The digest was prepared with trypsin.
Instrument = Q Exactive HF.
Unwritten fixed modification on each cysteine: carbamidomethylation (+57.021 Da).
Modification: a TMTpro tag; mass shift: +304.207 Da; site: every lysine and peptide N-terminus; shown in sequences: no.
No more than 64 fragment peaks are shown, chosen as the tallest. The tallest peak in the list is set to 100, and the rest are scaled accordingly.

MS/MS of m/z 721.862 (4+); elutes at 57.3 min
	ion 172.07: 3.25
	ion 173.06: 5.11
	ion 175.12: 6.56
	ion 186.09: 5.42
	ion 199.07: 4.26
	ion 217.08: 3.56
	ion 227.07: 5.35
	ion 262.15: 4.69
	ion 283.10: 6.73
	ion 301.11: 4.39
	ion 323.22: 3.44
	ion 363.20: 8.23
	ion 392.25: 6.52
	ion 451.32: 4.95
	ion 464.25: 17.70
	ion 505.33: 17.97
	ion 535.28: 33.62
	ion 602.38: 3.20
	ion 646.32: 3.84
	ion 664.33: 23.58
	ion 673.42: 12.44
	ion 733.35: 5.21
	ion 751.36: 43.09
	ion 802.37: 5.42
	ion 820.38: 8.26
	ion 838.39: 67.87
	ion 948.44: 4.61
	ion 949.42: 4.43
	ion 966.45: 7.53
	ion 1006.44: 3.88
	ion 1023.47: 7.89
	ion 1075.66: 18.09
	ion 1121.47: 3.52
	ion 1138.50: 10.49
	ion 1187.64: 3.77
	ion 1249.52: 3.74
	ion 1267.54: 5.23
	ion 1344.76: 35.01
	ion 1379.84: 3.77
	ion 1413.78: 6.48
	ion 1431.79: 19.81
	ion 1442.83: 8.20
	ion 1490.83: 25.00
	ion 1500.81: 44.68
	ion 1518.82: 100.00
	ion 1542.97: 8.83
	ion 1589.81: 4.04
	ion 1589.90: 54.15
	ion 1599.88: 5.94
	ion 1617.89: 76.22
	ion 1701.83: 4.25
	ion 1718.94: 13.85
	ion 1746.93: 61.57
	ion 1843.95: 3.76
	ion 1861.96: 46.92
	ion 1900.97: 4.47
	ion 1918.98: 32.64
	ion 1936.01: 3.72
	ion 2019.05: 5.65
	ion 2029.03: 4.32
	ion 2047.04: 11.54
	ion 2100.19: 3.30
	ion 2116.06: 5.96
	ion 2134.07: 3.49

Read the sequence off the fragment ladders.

With a charge of 4+, the precursor at m/z 721.862 amounts to 2883.419 Da as a neutral molecule.

The y-ion series, read from the C-terminus, with a start of 19.018 (water plus a proton):
y1 175.12: +156.10 = R
y2 262.15: +87.03 = S
y3 363.20: +101.05 = T
y4 464.25: +101.05 = T
y5 535.28: +71.03 = A
y6 664.33: +129.05 = E
y7 751.36: +87.03 = S
y8 838.39: +87.03 = S
y9 966.45: +128.06 = Q
y10 1023.47: +57.02 = G
y11 1138.50: +115.03 = D
y12 1267.54: +129.04 = E
Beyond the last y ion, up to the whole peptide (MH+): 1616.89 = an unread stretch

Take a proton (1.007) as the start and read the b series from the N-terminus:
b1 392.25: +391.24 = S with the terminal +304.21
b2 505.33: +113.08 = L/I
b3 602.38: +97.05 = P
b4 673.42: +71.04 = A
b 1075.66: +402.24 = an unread stretch
b 1344.76: +269.10 = an unread stretch
b 1431.79: +87.03 = S
b 1518.82: +87.03 = S
b 1617.89: +99.07 = V
b 1746.93: +129.04 = E
b 1861.96: +115.03 = D
b 1918.98: +57.02 = G
b 2047.04: +128.06 = Q
b 2134.07: +87.03 = S

Together the steps give SLPA{402.24}{269.10}SSVEDGQSSEATTSR, with each open stretch written as its mass. L is written for L/I.

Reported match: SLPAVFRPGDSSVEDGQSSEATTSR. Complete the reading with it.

VFR accounts for the 402.24 gap (calc. 402.238).
PGD accounts for the 269.10 gap (calc. 269.101).
Whole peptide: calculated 2883.417 Da, measured 2883.419.

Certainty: almost certain, 99%
Fragment assignments:
int GD: 173.06
y1: 175.12
int GQ: 186.09
int SE-H2O: 199.07
int SE: 217.08
y2: 262.15
int DGQ: 301.11
y3: 363.20
b1: 392.25
y4: 464.25
b2: 505.33
y5: 535.28
b3: 602.38
y6-H2O: 646.32
y6: 664.33
b4: 673.42
y7-H2O: 733.35
y7: 751.36
y8-H2O: 820.38
y8: 838.39
y9-H2O: 948.44
y9-NH3: 949.42
y9: 966.45
y10-NH3: 1006.44
y10: 1023.47
b7: 1075.66
y11-NH3: 1121.47
y11: 1138.50
y12-H2O: 1249.52
y12: 1267.54
b10: 1344.76
b11-H2O: 1413.78
b11: 1431.79
a12: 1490.83
b12-H2O: 1500.81
b12: 1518.82
a13: 1589.90
b13-H2O: 1599.88
b13: 1617.89
a14: 1718.94
b14: 1746.93
b15-H2O: 1843.95
b15: 1861.96
b16-H2O: 1900.97
b16: 1918.98
a17: 2019.05
b17-H2O: 2029.03
b17: 2047.04
b18-H2O: 2116.06
b18: 2134.07